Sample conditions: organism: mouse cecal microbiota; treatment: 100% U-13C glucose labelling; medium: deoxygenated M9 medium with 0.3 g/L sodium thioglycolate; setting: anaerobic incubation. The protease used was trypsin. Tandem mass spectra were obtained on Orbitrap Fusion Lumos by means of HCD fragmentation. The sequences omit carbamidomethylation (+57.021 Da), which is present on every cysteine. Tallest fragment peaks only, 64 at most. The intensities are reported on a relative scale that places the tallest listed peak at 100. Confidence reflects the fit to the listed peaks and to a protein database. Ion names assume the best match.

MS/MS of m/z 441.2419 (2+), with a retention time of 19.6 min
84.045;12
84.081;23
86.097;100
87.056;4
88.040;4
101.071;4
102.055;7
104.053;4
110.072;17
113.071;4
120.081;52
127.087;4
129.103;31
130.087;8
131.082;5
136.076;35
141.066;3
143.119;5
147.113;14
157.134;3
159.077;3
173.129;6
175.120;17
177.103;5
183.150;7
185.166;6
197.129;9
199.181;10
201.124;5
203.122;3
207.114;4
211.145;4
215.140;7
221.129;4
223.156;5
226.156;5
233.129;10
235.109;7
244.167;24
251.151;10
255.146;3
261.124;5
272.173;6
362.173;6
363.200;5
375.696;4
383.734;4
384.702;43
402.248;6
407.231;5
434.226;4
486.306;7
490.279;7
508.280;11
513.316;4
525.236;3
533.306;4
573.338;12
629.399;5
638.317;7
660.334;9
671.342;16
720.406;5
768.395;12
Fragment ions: 147.113: y1, 244.167: y2, 407.231: y3, 508.280: y4, 671.342: y5, 768.395: y6, 384.702: y6++, 211.145: b2, 638.317: b5, 129.103: y1-H2O, 130.087: y1-NH3, 226.156: y2-H2O, 375.696: y6-H2O++, 183.150: a2, 233.129: int(PY-CO), 261.124: int(PY), 362.173: int(PYT), 525.236: int(PYTY), 84.081: immonium K-NH3, 86.097: immonium L/I, 136.076: immonium Y
ID: LPYTYPK (0.99)
Modified residues: none
Theoretical neutral mass: 880.4695 Da
Share of listed intensity explained: 54%
Residues the ladder does not order: none